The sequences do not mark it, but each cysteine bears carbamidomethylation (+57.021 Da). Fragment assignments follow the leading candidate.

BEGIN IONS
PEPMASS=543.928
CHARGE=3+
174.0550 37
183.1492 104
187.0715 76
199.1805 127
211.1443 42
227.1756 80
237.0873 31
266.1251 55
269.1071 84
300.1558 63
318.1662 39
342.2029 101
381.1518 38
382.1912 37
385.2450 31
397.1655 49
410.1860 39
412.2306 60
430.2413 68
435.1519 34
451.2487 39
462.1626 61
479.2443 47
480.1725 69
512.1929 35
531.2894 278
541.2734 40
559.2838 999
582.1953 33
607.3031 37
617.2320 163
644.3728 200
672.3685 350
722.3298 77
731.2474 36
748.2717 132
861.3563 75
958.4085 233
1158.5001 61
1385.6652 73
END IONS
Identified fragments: y1 +W[+31.9898] 237.0873 | y3 +QD 480.1725 | y4 +H 617.2320 | y5 +M 748.2717 | y6 +I 861.3563 | y7 +P 958.4085 | b4 430.2413 | b5 +E 559.2838 | b6 +L 672.3685 | y3-H2O 462.1626 | y5-NH3 731.2474 | b4-H2O 412.2306 | b5-H2O 541.2734 | a5 531.2894 | a6 644.3728 | LP-CO internal 183.1492 | LP internal 211.1443 | HQ internal 266.1251 | MH internal 269.1071 | HQD internal 381.1518 | IMH internal 382.1912 | MHQ internal 397.1655 | PIMH internal 479.2443 | MHQD internal 512.1929 | PIMHQ internal 607.3031 | PIMHQD internal 722.3298
Suggested sequence: RSVSELPIMHQDW[+31.9898], probability 0.90
PTMs: dioxidation on W13
Chemical formula: C70H108N20O23S
Calculated monoisotopic mass: 1628.7617 Da
Share of listed intensity explained: 80%
Backbone bonds with an ion: 8 of 12
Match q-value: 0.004
Precursor neutral mass: 1628.762 Da

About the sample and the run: The sample derives from Caenorhabditis elegans. The sample: strain: syp-4::ha(ie29); gfp::cosa-1(meIs8); genotype: HA-tagged SYP-4, GFP-tagged COSA-1; material: meiotic nuclei from germline; time: young adult (48 hours after L1); medium: peptone-enriched nematode growth medium with E. coli OP50; treatment: bait: anti-HA antibody (SYP-4::HA); extract: anti-HA immunoprecipitation, in-gel digestion. The proteins underwent chymotrypsin digestion.